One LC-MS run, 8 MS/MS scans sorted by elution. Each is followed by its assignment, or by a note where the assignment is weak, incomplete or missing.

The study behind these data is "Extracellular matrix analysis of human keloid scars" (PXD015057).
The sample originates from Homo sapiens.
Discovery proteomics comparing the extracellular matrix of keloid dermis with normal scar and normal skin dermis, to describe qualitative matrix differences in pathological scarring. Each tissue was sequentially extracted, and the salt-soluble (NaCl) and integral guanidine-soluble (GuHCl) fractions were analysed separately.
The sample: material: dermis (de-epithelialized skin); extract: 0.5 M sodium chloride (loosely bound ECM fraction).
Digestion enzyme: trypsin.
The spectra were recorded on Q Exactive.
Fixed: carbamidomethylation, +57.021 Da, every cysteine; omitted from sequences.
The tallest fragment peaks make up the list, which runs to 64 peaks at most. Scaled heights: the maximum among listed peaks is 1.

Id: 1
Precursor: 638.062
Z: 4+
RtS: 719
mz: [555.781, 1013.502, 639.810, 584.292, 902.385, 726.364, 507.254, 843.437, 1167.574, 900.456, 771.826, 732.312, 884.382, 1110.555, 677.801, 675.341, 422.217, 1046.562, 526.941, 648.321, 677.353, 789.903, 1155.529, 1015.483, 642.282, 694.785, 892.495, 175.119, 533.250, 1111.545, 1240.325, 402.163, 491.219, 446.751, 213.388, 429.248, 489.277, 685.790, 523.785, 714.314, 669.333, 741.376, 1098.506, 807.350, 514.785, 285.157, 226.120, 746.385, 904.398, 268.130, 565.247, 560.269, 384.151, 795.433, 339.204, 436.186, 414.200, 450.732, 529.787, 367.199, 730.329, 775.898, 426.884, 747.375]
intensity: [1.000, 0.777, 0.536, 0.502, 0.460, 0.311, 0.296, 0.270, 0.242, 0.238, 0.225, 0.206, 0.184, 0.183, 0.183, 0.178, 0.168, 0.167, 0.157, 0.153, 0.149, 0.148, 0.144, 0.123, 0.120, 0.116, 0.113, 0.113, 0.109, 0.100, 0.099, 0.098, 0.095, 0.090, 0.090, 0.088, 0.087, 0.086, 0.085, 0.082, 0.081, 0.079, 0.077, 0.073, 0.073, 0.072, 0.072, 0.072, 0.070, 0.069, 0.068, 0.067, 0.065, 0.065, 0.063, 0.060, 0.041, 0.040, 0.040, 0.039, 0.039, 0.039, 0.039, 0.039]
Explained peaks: no assignments
Likeliest peptide: no confident match

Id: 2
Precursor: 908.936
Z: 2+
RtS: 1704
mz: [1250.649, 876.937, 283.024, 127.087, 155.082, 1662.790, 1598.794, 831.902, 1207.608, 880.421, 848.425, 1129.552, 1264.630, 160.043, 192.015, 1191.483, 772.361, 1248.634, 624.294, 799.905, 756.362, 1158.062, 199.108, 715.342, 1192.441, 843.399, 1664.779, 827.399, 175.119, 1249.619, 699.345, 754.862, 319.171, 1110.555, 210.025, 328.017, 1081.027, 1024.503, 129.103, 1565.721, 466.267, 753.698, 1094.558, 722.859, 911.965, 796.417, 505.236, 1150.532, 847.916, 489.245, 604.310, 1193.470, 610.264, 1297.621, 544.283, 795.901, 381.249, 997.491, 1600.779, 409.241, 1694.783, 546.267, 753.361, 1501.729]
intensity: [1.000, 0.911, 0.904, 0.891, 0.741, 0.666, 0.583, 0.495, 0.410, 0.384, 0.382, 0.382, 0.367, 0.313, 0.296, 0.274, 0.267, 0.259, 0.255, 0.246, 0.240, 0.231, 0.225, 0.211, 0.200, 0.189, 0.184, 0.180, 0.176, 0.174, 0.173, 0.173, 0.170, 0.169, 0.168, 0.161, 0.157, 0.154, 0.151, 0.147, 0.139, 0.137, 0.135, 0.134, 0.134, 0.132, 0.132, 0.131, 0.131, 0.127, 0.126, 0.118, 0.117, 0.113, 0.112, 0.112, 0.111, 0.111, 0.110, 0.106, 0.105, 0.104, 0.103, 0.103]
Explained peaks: {"175.12": "y1 +R", "319.17": "y3 +SG", "505.24": "y5 +GE", "699.35": "y7 +PP", "756.36": "y8 +G", "827.40": "y9 +A", "1110.56": "y12 +P(ox)GL", "1207.61": "y13 +P", "604.31": "y13²⁺", "1264.63": "y14 +G", "754.86": "y16²⁺ +PM(ox)", "1565.72": "y17 +G", "1662.79": "y18 +P", "831.90": "y18²⁺", "880.42": "y19²⁺ +P", "155.08": "b2 +GP", "610.26": "b7", "722.86": "y16-CH4SO²⁺", "1598.79": "y18-CH4SO", "799.91": "y18-CH4SO²⁺", "848.43": "y19-CH4SO²⁺", "489.25": "b6-CH4SO", "546.27": "b7-CH4SO", "1248.63": "b15-CH4SO", "127.09": "a2", "876.94": "prec-CH4SO²⁺"}
Likeliest peptide: GPPGPM(ox)GPP(ox)GLAGPPGESGR [very low]; or GPPGP(ox)MGPP(ox)GLAGPPGESGR [very low]; or GPP(ox)GPMGPP(ox)GLAGPPGESGR [very low]

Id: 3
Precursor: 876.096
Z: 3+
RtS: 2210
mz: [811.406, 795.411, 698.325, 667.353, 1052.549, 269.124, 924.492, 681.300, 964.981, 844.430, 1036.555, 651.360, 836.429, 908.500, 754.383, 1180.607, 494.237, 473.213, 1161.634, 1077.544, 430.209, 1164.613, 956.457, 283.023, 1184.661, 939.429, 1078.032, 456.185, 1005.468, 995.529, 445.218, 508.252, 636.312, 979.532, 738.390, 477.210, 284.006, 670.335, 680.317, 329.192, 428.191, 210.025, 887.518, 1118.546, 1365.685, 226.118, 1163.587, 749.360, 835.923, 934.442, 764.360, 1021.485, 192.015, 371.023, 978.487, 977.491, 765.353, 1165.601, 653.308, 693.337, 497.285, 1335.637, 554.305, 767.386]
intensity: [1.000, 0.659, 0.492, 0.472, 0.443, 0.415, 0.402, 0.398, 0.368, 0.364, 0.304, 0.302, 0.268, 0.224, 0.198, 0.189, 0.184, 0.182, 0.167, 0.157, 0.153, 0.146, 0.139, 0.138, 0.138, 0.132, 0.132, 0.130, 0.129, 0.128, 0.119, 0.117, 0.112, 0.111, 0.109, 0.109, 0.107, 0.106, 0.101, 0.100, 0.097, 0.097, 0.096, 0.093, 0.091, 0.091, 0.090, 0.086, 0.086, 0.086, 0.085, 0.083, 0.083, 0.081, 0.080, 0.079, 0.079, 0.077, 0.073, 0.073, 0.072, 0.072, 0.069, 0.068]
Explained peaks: {"329.19": "y3 +GPR", "497.29": "y5 +PA", "554.31": "y6 +G", "667.35": "y7 +P(ox)", "754.38": "y8 +S", "811.41": "y9 +G", "924.49": "y10 +I", "995.53": "y11 +A", "1052.55": "y12 +G", "1180.61": "y13 +Q", "1365.69": "y15 +GQ", "767.39": "y17²⁺ +PA", "844.43": "y19²⁺ +PG", "964.98": "y22²⁺ +PGS", "1077.54": "y25²⁺ +PGA", "473.21": "b5", "698.33": "b8 +PGA", "939.43": "b11 +PGS", "1163.59": "y13-NH3", "835.92": "y19-NH3²⁺", "456.19": "b5-NH3", "680.32": "b8-H2O", "681.30": "b8-NH3", "445.22": "a5", "670.34": "a8", "226.12": "internal PGA", "269.12": "internal PGN", "494.24": "internal PGNPGA", "508.25": "internal PGPAGQ"}
Likeliest peptide: GFPGNPGAPGSPGPAGQQGAIGSP(ox)GPAGPR [low]

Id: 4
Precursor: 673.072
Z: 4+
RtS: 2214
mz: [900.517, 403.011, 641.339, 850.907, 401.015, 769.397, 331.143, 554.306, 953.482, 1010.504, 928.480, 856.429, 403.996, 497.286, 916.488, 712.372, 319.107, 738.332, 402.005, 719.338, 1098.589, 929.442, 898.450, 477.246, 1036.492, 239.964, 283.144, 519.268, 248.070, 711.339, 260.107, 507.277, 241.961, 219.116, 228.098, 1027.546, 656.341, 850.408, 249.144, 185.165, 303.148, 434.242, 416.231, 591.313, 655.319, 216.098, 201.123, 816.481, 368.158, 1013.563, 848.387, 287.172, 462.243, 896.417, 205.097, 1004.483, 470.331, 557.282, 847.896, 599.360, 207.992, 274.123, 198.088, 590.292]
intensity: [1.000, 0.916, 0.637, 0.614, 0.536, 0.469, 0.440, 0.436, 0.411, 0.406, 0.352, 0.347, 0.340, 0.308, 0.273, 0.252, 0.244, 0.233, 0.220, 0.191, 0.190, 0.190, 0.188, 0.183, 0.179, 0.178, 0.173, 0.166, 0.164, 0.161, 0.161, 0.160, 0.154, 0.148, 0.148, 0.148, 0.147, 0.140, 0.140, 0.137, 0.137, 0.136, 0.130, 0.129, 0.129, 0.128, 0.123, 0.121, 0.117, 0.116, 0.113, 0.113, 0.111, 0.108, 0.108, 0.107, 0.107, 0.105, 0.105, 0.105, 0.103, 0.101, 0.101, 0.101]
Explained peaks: {"497.29": "y5", "249.14": "y5²⁺", "554.31": "y6 +G", "641.34": "y7 +S", "712.37": "y8 +A", "769.40": "y9 +G", "856.43": "y10 +S", "953.48": "y11 +P", "477.25": "y11²⁺", "1010.50": "y12 +G", "719.34": "y16²⁺", "847.90": "y19²⁺ +P(ox)GS", "896.42": "y20²⁺ +P", "205.10": "b2 +GF", "462.24": "b5 +SGL", "590.29": "b6 +Q", "898.45": "b10", "274.12": "b3-H2O", "331.14": "b4-H2O", "434.24": "a5", "198.09": "internal SGA-H2O", "216.10": "internal SGA"}
Likeliest peptide: GFSGLQGPPGPP(ox)GSP(ox)GEQGPSGASGPAGPR [very low]

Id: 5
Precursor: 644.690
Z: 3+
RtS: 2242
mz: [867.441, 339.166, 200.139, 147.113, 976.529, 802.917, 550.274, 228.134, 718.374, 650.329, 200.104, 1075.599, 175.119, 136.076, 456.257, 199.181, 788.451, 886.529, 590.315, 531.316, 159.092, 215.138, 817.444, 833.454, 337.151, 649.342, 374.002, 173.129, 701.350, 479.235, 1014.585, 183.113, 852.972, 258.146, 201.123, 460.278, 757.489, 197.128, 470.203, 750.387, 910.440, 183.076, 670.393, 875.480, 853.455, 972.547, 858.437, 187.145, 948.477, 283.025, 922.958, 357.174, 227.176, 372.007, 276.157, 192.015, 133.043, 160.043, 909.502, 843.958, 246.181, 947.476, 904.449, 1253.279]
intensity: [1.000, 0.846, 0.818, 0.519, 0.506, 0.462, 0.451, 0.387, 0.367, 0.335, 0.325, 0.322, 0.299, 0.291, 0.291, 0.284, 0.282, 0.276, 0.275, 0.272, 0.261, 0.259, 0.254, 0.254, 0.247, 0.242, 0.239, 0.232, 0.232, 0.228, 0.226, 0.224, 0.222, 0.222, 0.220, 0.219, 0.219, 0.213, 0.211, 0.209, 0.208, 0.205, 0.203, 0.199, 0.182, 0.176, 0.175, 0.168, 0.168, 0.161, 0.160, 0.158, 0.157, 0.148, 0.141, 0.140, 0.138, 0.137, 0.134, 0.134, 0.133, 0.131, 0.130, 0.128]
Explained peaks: {"147.11": "y1 +K", "276.16": "y2 +E", "460.28": "y4 +AL", "531.32": "y5 +A", "757.49": "y7 +IL", "886.53": "y8 +E", "1014.59": "y9 +Q", "228.13": "b2 +NL", "357.17": "b3 +E", "258.15": "y2-H2O", "339.17": "b3-H2O", "200.14": "a2"}
Likeliest peptide: NLEKN(deam)STKQEILAALEK picked at isotope +2 [fairly high]
Matched intensity: 25%
Taxon: Homo sapiens

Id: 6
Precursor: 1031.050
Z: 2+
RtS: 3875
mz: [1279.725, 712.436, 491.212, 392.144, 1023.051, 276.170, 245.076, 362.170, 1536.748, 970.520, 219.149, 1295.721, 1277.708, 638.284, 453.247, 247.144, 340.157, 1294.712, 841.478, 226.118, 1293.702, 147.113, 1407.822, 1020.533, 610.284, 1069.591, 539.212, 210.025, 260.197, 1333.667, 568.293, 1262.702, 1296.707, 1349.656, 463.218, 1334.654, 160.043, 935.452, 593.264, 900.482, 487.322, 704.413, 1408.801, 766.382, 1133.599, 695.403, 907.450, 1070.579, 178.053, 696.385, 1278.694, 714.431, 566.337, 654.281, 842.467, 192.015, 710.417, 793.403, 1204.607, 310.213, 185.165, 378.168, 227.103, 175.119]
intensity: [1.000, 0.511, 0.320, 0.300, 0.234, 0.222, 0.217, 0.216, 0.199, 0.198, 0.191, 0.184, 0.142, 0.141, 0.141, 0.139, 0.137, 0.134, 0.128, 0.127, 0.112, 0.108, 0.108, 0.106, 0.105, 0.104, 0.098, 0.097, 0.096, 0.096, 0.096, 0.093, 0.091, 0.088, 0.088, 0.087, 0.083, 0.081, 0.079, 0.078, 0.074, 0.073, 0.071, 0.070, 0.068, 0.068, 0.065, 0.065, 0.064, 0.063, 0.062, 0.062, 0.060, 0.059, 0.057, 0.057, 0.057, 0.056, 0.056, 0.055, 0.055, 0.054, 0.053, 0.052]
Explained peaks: {"147.11": "y1 +K", "260.20": "y2 +I", "487.32": "y4 +NL", "712.44": "y6 +PQ", "841.48": "y7 +E", "970.52": "y8 +E", "1069.59": "y9 +V", "1295.72": "y11 +P(ox)L", "247.14": "b2 +VF", "362.17": "b3 +D", "491.21": "b4 +E", "638.28": "b5 +F", "766.38": "b6 +K", "1349.66": "b11", "695.40": "y6-NH3", "1277.71": "y11-H2O", "1278.69": "y11-NH3", "219.15": "a2", "463.22": "a4", "610.28": "a5", "392.14": "internal FDE", "453.25": "internal PQNL", "539.21": "internal FDEF"}
Likeliest peptide: VFDEFKP(ox)LVEEPQNLIK [low]

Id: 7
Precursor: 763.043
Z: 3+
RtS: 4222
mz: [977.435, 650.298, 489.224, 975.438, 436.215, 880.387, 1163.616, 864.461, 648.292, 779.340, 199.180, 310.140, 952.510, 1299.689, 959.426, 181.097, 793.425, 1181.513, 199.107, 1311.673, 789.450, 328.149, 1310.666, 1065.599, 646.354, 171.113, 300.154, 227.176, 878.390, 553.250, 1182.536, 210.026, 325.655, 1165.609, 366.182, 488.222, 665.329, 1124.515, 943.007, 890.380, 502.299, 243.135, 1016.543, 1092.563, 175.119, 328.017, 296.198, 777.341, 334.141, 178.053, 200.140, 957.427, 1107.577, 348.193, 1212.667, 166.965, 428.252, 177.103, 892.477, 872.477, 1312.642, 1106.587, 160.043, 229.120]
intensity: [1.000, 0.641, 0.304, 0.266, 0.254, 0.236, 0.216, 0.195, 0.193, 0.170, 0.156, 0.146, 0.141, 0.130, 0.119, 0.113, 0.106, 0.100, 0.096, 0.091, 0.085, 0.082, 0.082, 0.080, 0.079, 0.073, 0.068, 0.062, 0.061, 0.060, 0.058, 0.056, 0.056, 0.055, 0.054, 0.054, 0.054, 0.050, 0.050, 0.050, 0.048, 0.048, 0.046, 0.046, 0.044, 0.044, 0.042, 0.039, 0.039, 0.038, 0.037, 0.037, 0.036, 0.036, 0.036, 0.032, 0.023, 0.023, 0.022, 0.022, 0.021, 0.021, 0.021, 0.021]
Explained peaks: {"175.12": "y1 +R", "436.22": "y4 +SSS", "648.29": "y6 +PN(deam)", "777.34": "y7 +E", "878.39": "y8 +T", "975.44": "y9 +P", "488.22": "y9²⁺", "200.14": "b2 +AK", "428.25": "b4 +LD", "646.35": "b6 +AF", "793.43": "b7 +F", "864.46": "b8 +A", "1106.59": "b10 +LE", "1163.62": "b11 +G", "1310.67": "b12 +F", "957.43": "y9-H2O", "553.25": "y10-NH3²⁺", "296.20": "b3-NH3", "300.15": "internal LDA", "310.14": "internal PTE-H2O", "328.15": "internal PTE", "334.14": "internal DAF", "366.18": "internal AFF", "1311.67": "b12+i"}
Likeliest peptide: AKLDAFFALEGFPTEPN(deam)SSSR picked at isotope +2 [fairly high]
Matched intensity: 34%
Taxon: Homo sapiens

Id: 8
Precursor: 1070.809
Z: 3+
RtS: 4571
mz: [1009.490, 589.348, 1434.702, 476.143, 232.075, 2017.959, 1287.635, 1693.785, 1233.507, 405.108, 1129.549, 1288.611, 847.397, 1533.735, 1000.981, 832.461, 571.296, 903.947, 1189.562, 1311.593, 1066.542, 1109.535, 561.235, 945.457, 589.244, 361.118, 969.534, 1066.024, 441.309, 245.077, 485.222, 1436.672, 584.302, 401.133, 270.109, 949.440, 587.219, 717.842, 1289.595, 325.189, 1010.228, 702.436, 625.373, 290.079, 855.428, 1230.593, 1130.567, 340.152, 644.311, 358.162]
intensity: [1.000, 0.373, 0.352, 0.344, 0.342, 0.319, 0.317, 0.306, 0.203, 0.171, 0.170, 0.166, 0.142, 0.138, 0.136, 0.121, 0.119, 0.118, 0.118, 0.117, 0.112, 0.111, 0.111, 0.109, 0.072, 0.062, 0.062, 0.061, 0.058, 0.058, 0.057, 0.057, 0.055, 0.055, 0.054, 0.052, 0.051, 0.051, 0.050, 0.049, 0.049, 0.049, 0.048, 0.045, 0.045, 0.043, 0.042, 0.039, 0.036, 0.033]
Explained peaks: {"832.46": "y7", "969.53": "y8 +H", "1129.55": "y9 +C", "1230.59": "y10 +T", "1287.64": "y11 +G", "644.31": "y11²⁺", "1434.70": "y12 +F", "717.84": "y12²⁺", "1533.74": "y13 +V", "1693.79": "y14 +C", "847.40": "y14²⁺", "903.95": "y15²⁺ +I", "2017.96": "y17 +PN", "1009.49": "y17²⁺", "1066.02": "y18²⁺ +L", "1109.54": "y19²⁺ +S", "1189.56": "y20²⁺ +C", "1311.59": "y22²⁺ +DE", "232.08": "b2 +AC", "361.12": "b3 +E", "476.14": "b4 +D", "1000.98": "y17-NH3²⁺", "245.08": "internal ED", "290.08": "internal CE", "340.15": "internal EDI-H2O", "358.16": "internal EDI", "405.11": "internal CED"}
Likeliest peptide: ACEDIDECSLPNICVFGTCHNLP(ox)GLFR [low]; or ACEDIDECSLPNICVFGTCH(ox)NLPGLFR [very low]